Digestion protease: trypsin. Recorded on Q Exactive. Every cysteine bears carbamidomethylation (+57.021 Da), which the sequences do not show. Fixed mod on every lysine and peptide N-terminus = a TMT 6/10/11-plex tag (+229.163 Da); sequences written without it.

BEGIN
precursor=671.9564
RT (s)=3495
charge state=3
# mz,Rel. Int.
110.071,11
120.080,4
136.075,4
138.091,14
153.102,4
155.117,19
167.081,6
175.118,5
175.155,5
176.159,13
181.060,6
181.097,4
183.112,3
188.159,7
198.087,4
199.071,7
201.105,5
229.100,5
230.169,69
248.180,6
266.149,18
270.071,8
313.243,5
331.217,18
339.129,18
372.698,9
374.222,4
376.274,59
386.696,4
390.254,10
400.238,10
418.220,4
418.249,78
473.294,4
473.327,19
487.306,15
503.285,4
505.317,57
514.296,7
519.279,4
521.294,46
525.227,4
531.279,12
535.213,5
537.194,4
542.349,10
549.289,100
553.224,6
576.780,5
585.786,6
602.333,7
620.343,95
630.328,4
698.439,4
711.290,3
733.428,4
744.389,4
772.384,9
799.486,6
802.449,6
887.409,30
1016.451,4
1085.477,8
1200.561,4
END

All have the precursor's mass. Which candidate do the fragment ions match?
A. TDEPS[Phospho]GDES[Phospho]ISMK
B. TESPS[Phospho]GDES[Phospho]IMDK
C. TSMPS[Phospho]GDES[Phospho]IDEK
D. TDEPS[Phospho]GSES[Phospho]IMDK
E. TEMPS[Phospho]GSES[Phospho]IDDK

The answer is C. Matched b and y ions stand at 2 for A, 2 for B, 7 for C, 2 for D and 2 for E.

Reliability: confident, 99%
Peak annotations: 376.274 y1 +K | 505.317 y2 +E | 620.343 y3 +D | 733.428 y4 +I | 331.217 b1 +T | 418.249 b2 +S | 549.289 b3 +M | 487.306 y2-H2O | 602.333 y3-H2O | 802.449 y5-H3PO4 | 400.238 b2-H2O | 531.279 b3-H2O | 772.384 b6-H3PO4 | 887.409 b7-H3PO4 | 1016.451 b8-H3PO4 | 390.254 a2 | 521.294 a3 | 201.105 int MP-CO | 229.100 int MP | 230.169 whole tag